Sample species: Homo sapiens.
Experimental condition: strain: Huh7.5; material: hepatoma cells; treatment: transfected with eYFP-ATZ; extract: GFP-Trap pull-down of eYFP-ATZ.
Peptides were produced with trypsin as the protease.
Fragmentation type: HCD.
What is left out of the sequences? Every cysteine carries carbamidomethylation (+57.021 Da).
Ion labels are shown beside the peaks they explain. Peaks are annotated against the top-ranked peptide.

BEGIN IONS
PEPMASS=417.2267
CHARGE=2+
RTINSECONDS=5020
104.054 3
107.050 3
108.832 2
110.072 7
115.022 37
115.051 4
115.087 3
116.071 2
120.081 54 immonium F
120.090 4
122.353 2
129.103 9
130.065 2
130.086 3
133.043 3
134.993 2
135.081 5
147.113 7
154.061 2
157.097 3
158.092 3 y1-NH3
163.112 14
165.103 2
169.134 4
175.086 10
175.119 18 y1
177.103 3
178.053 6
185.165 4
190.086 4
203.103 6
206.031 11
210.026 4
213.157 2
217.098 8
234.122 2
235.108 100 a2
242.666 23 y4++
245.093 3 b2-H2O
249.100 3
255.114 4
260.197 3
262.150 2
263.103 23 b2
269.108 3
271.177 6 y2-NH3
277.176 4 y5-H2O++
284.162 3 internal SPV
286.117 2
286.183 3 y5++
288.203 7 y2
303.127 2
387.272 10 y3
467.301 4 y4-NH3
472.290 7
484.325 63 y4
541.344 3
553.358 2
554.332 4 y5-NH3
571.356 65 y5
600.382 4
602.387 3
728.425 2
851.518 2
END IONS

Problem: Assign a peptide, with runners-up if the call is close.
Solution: DFSPVLR 90%

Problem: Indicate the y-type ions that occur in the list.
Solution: y1, y2, y3, y4 and y5.

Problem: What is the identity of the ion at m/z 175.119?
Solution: mz=175.119; ion=y1; description=the last residue (R), charge 1+

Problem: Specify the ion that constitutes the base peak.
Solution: m/z 235.108 is due to a2, that is, the first 2 residues (DF), charge 1+, minus CO.

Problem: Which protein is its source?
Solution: 17-beta-hydroxysteroid dehydrogenase type 2 (HSD17B2, P37059), residues 317 to 323.